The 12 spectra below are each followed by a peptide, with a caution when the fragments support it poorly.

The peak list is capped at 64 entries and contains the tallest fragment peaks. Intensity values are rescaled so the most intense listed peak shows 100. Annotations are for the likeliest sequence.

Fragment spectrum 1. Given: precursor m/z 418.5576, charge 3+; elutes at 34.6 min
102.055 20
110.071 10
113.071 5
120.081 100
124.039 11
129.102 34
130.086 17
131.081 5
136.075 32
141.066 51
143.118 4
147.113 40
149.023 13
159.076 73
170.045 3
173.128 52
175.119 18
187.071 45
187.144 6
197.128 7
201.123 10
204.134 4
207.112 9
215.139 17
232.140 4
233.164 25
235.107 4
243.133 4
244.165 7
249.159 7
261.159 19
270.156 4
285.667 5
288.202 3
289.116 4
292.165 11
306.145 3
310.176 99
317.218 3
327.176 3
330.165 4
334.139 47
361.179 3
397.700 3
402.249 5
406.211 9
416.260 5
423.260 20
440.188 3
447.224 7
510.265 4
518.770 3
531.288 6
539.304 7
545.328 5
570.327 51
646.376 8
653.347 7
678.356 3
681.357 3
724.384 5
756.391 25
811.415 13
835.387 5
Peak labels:
175.119	y1+ +R
288.202	y2+ +I
402.249	y3+ +N
539.304	y4+ +H
270.156	y4++
653.347	y5+ +N
327.176	y5++
724.384	y6+ +A
811.415	y7+ +S
406.211	y7++
201.123	b2+ +SL
330.165	b3+ +E
397.700	y7-NH3++
835.387	b8-NH3+
173.128	a2+
102.055	imm E
110.071	imm H
Sequence: SLELSANHNIR
P(correct): 99%
Modifications: none | Explained intensity: 17%

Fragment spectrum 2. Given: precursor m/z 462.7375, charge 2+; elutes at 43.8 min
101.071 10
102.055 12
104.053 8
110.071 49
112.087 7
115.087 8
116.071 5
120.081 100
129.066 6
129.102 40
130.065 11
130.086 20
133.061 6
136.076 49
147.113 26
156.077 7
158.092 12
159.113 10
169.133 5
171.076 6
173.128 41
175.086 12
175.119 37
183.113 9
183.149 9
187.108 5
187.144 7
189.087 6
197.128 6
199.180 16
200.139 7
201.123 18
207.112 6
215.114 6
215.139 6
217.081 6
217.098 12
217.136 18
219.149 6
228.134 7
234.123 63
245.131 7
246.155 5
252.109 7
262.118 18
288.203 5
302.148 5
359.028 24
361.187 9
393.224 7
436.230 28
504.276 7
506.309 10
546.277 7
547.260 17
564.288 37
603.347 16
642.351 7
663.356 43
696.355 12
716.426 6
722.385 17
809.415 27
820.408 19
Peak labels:
175.119	y1+ +R
436.230	y4+ +GFG
564.288	y5+ +Q
663.356	y6+ +V
262.118	b2+ +NF
361.187	b3+ +V
158.092	y1-NH3+
215.114	y2-NH3+
547.260	y5-NH3+
234.123	a2+
101.071	imm Q
112.087	imm R-NH3
120.081	imm F
Sequence: NFVQGFGR
P(correct): 99%
Modifications: none | Explained intensity: 37%

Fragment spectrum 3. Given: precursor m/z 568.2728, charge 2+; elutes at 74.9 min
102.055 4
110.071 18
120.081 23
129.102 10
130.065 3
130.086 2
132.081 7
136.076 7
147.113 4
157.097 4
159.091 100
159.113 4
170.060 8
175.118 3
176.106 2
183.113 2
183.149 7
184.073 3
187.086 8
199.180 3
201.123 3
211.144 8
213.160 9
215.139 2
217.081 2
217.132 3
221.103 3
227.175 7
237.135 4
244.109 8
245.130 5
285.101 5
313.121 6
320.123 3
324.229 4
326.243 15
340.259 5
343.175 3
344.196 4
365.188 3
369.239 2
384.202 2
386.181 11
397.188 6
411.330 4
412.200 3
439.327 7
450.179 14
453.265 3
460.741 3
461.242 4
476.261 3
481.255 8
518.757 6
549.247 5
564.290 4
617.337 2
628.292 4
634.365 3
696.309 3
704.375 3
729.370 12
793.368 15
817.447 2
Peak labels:
313.121	y2+ +M(+15.99)F
450.179	y3+ +H
549.247	y4+ +V
696.309	y5+ +F
793.368	y6+ +P
397.188	y6++
157.097	b2+ +VG
343.175	b3+ +W
386.181	y3-CH4SO+
729.370	y6-CH4SO+
365.188	y6-CH4SO++
129.102	a2+
217.132	internal PF-CO
237.135	internal VH
244.109	internal GW
245.130	internal PF
285.101	internal HM(+15.99)
344.196	internal PFV
384.202	internal FVH
481.255	internal PFVH
628.292	internal PFVHM(+15.99)
110.071	imm H
120.081	imm F
159.091	imm W
Sequence: VGWPFVHM(+15.99)F
P(correct): 99%
Modifications: oxidation on M8 | Explained intensity: 61%

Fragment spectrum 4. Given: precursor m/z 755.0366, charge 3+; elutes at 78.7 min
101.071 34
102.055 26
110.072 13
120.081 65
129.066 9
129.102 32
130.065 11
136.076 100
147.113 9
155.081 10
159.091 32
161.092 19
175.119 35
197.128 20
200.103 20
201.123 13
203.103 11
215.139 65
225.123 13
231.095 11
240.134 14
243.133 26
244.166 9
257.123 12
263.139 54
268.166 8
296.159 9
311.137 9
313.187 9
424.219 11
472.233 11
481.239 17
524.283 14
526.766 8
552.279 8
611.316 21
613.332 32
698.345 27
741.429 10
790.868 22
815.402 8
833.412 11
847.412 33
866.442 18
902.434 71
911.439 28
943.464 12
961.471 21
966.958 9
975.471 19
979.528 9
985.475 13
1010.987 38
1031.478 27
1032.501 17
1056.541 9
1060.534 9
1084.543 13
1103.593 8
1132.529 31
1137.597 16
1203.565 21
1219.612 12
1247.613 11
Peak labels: none
Sequence: no peptide assigned

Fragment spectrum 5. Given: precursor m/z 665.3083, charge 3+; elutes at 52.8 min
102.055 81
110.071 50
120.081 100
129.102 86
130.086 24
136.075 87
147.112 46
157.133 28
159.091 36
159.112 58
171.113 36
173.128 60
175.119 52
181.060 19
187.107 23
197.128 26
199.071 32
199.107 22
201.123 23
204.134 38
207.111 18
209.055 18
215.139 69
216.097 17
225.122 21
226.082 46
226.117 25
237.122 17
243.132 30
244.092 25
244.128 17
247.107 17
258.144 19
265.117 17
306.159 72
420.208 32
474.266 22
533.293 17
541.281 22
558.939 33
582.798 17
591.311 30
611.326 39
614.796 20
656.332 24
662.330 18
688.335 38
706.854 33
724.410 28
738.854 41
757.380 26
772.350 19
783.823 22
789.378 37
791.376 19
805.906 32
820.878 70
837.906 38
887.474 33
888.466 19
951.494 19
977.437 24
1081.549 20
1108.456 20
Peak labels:
175.119	y1+ +R
306.159	y2+ +M
1108.456	y9+
783.823	y13++
243.132	b2+ +EL
757.380	b7+
225.122	b2-H2O+
102.055	a1+
215.139	a2+
159.091	imm W
Sequence: ELAIGSWQDEDEKADMR with an M+1 precursor
P(correct): 65%

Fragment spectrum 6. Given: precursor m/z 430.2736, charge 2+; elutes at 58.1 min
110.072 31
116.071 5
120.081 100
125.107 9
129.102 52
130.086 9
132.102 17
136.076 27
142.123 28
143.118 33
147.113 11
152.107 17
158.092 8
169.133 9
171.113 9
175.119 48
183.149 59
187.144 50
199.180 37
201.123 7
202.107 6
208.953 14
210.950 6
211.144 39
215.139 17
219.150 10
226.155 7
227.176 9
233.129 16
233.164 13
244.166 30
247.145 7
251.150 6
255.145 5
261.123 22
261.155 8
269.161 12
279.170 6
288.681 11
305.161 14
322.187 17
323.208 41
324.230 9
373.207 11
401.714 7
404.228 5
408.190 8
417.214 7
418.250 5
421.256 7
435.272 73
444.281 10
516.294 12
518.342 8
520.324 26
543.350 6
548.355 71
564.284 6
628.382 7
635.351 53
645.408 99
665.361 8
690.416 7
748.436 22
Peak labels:
175.119	y1+ +R
322.187	y2+ +F
435.272	y3+ +I
548.355	y4+ +L
645.408	y5+ +P
323.208	y5++
215.139	b2+ +LT
158.092	y1-NH3+
305.161	y2-NH3+
628.382	y5-NH3+
187.144	a2+
183.149	internal PL-CO
199.180	internal LI-CO
211.144	internal PL
227.176	internal LI
324.230	internal PLI
120.081	imm F
Sequence: LTPLIFR
P(correct): 98%
Modifications: none | Explained intensity: 52%

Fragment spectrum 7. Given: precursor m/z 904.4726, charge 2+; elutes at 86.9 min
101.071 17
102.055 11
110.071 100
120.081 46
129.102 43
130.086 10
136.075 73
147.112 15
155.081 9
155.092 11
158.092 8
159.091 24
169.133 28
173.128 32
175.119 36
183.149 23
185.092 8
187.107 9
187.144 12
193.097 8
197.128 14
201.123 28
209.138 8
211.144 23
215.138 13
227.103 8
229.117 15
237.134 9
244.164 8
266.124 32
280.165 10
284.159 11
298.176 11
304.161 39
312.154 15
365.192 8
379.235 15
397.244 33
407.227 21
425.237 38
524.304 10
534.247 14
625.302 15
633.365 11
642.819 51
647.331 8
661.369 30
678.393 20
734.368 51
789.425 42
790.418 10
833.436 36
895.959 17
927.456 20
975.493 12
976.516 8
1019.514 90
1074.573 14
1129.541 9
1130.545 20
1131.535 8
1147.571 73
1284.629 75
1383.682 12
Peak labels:
175.119	y1+ +R
304.161	y2+ +E
534.247	y4+ +TE
647.331	y5+ +L
734.368	y6+ +S
833.436	y7+ +V
1019.514	y8+ +W
1147.571	y9+ +Q
1284.629	y10+ +H
642.819	y10++
1383.682	y11+ +V
312.154	b3+ +ELS(-18.01)
425.237	b4+ +L
524.304	b5+ +V
661.369	b6+ +H
789.425	b7+ +Q
975.493	b8+ +W
1074.573	b9+ +V
158.092	y1-NH3+
1130.545	y9-NH3+
407.227	b4-H2O+
102.055	a1+
215.138	a2+
284.159	a3+
397.244	a4+
895.959	precursor-NH3++
173.128	internal SL-CO
187.107	internal VS
201.123	internal SL
209.138	internal VH-CO
237.134	internal VH
266.124	internal HQ
365.192	internal VHQ
101.071	imm Q
110.071	imm H
159.091	imm W
Sequence: ELS(-18.01)LVHQWVSLTEER
P(correct): 75%
Also possible: E(-18.01)LSLVHQWVSLTEER (10%)
Localization is not certain.

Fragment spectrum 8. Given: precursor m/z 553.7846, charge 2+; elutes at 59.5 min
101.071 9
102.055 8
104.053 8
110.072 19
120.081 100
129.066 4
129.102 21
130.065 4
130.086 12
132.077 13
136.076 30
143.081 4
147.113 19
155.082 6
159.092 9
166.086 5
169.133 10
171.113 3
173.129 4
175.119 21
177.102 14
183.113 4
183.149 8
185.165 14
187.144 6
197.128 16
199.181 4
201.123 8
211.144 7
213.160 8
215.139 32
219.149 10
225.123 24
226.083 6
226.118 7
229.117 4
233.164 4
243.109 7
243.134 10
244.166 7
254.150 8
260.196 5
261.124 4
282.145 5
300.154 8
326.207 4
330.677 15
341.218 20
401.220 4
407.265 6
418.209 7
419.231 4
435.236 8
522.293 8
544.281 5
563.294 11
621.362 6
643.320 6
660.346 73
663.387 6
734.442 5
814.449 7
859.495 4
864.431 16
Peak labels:
175.119	y1+ +R
435.236	y3+ +P(+15.99)F
563.294	y5+ +GA
282.145	y5++
660.346	y6+ +P
330.677	y6++
864.431	y8+ +GF
243.134	b2+ +EL
300.154	b3+ +G
544.281	b5+ +FP
418.209	y3-NH3+
643.320	y6-NH3+
225.123	b2-H2O+
102.055	a1+
215.139	a2+
101.071	internal GA-CO
129.066	internal GA
155.082	internal PG
171.113	internal LG
226.118	internal PGA
261.124	internal P(+15.99)F
120.081	imm F
Sequence: ELGFPGAP(+15.99)FR
P(correct): 70%

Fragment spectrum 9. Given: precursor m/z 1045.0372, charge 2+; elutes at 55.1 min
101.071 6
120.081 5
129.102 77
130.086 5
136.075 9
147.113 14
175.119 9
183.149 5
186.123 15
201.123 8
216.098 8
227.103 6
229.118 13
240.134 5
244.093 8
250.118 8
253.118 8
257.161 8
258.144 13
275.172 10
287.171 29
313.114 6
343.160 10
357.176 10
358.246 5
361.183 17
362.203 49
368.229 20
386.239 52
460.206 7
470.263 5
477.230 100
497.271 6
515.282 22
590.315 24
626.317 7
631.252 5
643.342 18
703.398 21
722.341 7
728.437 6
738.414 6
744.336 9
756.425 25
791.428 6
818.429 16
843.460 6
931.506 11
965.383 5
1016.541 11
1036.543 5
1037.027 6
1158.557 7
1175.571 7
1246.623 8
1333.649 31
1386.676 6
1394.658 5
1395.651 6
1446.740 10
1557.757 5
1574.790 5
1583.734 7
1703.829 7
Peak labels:
147.113	y1+ +K
275.172	y2+ +Q
362.203	y3+ +S
477.230	y4+ +N(+0.98)
590.315	y5+ +I
703.398	y6+ +L
818.429	y7+ +D
931.506	y8+ +I
1175.571	y10+ +ED
1246.623	y11+ +A
1333.649	y12+ +S
1446.740	y13+ +I
1574.790	y14+ +Q
1703.829	y15+ +E
287.171	b3+ +TGK
386.239	b4+ +V
515.282	b5+ +E
643.342	b6+ +Q
756.425	b7+ +I
843.460	b8+ +S
1158.557	b11+ +AED
1386.676	b13+ +ID
129.102	y1-H2O+
130.086	y1-NH3+
257.161	y2-H2O+
258.144	y2-NH3+
460.206	y4-NH3+
1557.757	y14-NH3+
368.229	b4-H2O+
497.271	b5-H2O+
626.317	b6-NH3+
738.414	b7-H2O+
358.246	a4+
186.123	internal GK
201.123	internal IS
216.098	internal SQ
229.118	internal VE
357.176	internal VEQ
470.263	internal VEQI
101.071	imm Q
Sequence: TGKVEQISAEDIDLIN(+0.98)SQK
P(correct): 99%
Modifications: deamidation on N16 | Explained intensity: 80%

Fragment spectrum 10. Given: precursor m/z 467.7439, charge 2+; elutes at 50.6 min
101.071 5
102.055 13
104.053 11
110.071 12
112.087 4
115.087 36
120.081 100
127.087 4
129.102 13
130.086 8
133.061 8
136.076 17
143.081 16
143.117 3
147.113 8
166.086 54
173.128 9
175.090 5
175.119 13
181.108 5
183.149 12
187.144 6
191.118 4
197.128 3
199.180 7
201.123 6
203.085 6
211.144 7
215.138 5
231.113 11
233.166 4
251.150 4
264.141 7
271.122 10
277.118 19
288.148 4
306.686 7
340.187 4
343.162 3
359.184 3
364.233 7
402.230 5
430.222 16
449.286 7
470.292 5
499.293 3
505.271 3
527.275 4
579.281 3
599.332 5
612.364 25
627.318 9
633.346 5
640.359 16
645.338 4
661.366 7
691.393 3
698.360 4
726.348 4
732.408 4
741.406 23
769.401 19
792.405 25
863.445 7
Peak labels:
166.086	y1+ +F
661.366	y5+
792.405	y6+ +M
863.445	y7+ +A
143.081	b2+ +AA
430.222	b4+ +MR
527.275	b5+ +P
264.141	b5++
640.359	b6+ +I
769.401	b7+ +E
277.118	y2-H2O+
115.087	a2+
402.230	a4+
612.364	a6+
741.406	a7+
175.090	internal AM-CO
183.149	internal PI-CO
203.085	internal AM
211.144	internal PI
288.148	internal MR
340.187	internal PIE
359.184	internal AMR
102.055	imm E
104.053	imm M
112.087	imm R-NH3
120.081	imm F
Sequence: AAMRPIEF
P(correct): 99%
Modifications: none | Explained intensity: 65%

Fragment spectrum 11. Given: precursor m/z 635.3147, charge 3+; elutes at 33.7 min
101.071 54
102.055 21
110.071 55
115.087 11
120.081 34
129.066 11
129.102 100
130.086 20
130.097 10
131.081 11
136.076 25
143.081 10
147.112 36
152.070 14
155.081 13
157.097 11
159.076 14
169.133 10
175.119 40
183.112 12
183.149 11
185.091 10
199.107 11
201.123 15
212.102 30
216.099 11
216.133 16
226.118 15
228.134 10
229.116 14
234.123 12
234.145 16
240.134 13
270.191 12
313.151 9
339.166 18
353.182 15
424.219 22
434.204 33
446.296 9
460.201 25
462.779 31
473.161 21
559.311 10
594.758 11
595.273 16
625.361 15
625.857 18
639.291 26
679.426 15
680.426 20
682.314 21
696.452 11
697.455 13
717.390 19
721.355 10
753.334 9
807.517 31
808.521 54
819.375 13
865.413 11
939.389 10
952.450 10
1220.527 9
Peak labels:
175.119	y1+ +R
682.314	y6+
819.375	y7+ +H
1220.527	y11+
240.134	b2-NH3+
120.081	b2-H2O++
101.071	imm Q
102.055	imm E
110.071	imm H
136.076	imm Y
Sequence: KQVEVVSNAEHSGEYAR with an M+1 precursor
P(correct): 90%
Modifications: none | Explained intensity: 23%

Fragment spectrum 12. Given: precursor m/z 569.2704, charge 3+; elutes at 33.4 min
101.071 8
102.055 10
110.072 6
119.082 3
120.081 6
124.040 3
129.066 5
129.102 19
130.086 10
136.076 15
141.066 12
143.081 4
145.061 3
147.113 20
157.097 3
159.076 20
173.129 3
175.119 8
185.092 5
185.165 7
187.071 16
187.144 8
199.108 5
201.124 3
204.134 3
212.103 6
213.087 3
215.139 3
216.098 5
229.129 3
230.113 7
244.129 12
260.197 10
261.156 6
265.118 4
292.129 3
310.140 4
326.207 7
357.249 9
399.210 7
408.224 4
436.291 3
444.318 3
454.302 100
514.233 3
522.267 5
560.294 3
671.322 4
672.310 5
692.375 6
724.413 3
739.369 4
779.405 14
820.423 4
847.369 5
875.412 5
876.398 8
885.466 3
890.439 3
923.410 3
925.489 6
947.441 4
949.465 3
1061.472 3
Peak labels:
175.119	y1+ +R
399.210	y3+ +SH
514.233	y4+ +N(+0.98)
672.310	y6+ +GT
876.398	y8+ +GF
947.441	y9+ +A
1061.472	y10+ +N
145.061	b2+ +SG
244.129	b3+ +V
110.072	imm H
120.081	imm F
Sequence: SGVVGGSTNAGFGTN(+0.98)SHR
P(correct): 85%
Modifications: deamidation on N15 | Explained intensity: 13%

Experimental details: The material is from Drosophila melanogaster. Digestion enzyme: trypsin. Mass spectrometer Q Exactive, fragmentation HCD.